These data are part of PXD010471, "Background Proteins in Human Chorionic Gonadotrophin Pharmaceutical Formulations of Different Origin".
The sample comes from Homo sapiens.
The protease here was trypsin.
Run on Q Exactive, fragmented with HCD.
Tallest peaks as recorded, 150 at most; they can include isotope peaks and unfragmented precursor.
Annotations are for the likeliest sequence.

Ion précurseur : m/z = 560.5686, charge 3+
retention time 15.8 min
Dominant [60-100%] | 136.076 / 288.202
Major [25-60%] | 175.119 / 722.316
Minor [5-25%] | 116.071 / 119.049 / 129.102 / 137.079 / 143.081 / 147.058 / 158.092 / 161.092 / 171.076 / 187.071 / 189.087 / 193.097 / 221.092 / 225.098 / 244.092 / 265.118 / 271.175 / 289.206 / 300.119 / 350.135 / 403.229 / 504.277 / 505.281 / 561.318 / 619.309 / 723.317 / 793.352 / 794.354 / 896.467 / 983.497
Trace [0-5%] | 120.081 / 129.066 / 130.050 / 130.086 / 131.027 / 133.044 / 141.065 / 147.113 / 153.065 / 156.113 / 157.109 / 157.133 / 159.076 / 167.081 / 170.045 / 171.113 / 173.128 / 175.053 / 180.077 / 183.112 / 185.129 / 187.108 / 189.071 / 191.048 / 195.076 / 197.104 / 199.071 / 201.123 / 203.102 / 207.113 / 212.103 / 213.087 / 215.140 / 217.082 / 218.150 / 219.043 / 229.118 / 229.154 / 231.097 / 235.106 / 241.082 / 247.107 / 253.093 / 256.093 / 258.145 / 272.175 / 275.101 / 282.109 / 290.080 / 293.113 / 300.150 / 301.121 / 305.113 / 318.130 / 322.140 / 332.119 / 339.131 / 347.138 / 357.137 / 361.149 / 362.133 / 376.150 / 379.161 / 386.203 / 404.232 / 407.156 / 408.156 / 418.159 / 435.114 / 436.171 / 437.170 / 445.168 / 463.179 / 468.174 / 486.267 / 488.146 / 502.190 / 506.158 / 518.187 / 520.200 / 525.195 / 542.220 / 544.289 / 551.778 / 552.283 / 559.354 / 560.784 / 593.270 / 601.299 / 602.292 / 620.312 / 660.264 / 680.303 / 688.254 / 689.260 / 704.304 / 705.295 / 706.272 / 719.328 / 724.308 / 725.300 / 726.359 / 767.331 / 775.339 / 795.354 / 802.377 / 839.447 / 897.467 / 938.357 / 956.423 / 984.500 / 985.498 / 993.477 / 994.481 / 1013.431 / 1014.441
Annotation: y1 +R (175.119), y2 +L (288.202), y3 +D (403.229), y4 +T (504.277), y5 +D (619.309), y6 +C (722.316), y7 +A (793.352), y9 +GY (1013.431), b2 +ST (189.087), b3 +E (318.130), y1-H2O (157.109), y1-NH3 (158.092), y2-NH3 (271.175), y3-NH3 (386.203), y4-H2O (486.267), y5-H2O (601.299), y6-H2O (704.304), y7-H2O (775.339), b2-H2O (171.076), b3-H2O (300.119), b4-H2O (463.179), b5-H2O (520.200), b7-H2O (706.272), a2 (161.092), int. AC-CO (147.058), int. GE-CO (159.076), int. AC (175.053), int. GE (187.071), int. CD-CO (191.048), int. YG-CO (193.097), int. DT-H2O (199.071), int. DL-CO (201.123), int. TE-CO (203.102), int. YA-CO (207.113), int. TE-H2O (213.087), int. DT (217.082), int. CD (219.043), int. YG (221.092), int. DL (229.118), int. TE (231.097), int. YA (235.106), int. GEG (244.092), int. EY-CO (265.118), int. EY-H2O (275.101), int. ACD (290.080), int. EY (293.113), int. EYG (350.135), int. YGEG (407.156), immonium Y (136.076), immonium Y 13C (137.079), y2 13C (289.206), b3-H2O 13C (301.121), y3 13C (404.232), int. YGEG 13C (408.156), y4 13C (505.281), y5 13C (620.312), y6 13C (723.317), y7 13C (794.354), y7 13C2 (795.354), y9 13C (1014.441)
Sequence: STEYGEGYACDTDLR - firm, 99%
Mods: none
Formula: C69H102N18O29S
Calculated monoisotopic mass: 1678.6781 Da
Intensity explained: 73%
Source protein: Uromodulin (UMOD, P07911)
Order taken from the database: S1-T2, Y4-E6, G7-Y8